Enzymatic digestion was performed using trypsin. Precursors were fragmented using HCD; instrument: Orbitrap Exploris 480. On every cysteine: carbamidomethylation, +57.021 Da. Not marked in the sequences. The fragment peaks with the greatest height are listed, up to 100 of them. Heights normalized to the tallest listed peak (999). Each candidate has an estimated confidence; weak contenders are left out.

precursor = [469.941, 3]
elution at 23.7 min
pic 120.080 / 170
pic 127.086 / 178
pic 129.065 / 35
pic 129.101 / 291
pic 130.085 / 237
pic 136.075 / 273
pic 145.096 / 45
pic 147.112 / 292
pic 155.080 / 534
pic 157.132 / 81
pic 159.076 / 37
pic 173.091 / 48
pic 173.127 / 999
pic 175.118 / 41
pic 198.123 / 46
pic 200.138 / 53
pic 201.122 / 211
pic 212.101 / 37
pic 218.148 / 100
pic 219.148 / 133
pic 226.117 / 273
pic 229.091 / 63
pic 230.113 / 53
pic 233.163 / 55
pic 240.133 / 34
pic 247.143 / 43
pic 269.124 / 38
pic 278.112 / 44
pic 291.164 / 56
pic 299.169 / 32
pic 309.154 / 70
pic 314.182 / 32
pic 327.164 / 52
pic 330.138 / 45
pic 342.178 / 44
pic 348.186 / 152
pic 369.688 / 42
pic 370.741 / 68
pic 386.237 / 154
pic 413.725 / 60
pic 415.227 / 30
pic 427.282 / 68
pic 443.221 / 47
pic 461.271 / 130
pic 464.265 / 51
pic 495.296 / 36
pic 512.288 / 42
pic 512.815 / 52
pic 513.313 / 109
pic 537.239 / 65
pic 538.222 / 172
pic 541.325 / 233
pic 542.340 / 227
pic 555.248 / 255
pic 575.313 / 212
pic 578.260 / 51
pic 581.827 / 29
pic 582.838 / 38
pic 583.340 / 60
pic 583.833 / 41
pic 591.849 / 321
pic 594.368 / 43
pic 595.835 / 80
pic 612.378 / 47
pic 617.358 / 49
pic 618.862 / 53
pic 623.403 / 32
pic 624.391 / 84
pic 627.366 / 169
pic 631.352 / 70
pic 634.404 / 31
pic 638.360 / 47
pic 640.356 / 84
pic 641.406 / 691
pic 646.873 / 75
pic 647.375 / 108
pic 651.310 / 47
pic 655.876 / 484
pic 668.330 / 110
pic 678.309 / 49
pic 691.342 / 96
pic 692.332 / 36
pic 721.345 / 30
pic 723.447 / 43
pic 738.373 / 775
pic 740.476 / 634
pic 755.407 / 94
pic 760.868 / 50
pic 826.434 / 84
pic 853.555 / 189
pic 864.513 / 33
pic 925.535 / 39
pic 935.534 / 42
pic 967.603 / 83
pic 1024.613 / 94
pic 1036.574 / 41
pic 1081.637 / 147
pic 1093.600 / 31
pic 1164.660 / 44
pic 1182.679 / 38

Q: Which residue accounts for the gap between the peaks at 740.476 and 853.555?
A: The two peaks differ by 113.079; this matches leucine or isoleucine (L/I), residue mass 113.084.

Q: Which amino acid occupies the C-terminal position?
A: K, lysine.

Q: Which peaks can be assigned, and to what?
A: [(127.086, "a2"), (129.065, "int. GA"), (129.101, "y1-18"), (130.085, "y1-17"), (145.096, "y3^2"), (147.112, "y1"), (155.080, "b2"), (159.076, "int. TG"), (173.091, "int. AT"), (198.123, "a3"), (200.138, "y2-18"), (201.122, "y2-17"), (212.101, "int. GAT-18"), (218.148, "y2"), (226.117, "b3"), (229.091, "int. GGN"), (230.113, "int. GAT"), (240.133, "int. PAA"), (299.169, "a4"), (309.154, "b4-18"), (327.164, "b4"), (330.138, "int. TGGN"), (342.178, "int. GGNL"), (370.741, "y7^2"), (386.237, "y4"), (427.282, "y8^2"), (464.265, "precursor-17^3"), (512.815, "y10^2"), (537.239, "b7-18"), (538.222, "b7-17"), (541.325, "y11^2"), (542.340, "y5"), (555.248, "b7"), (582.838, "y12-18^2"), (583.340, "y12-17^2"), (591.849, "y12^2"), (595.835, "b13^2"), (627.366, "y13^2"), (631.352, "b14^2"), (641.406, "y6"), (646.873, "y14-18^2"), (647.375, "y14-18^2 isotope"), (651.310, "b8-17"), (655.876, "y14^2"), (668.330, "b8"), (723.447, "y7-17"), (740.476, "y7"), (853.555, "y8"), (967.603, "y9"), (1024.613, "y10"), (1081.637, "y11"), (1182.679, "y12")]

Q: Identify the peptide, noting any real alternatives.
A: PGATGGNLVVRPAAK - 99%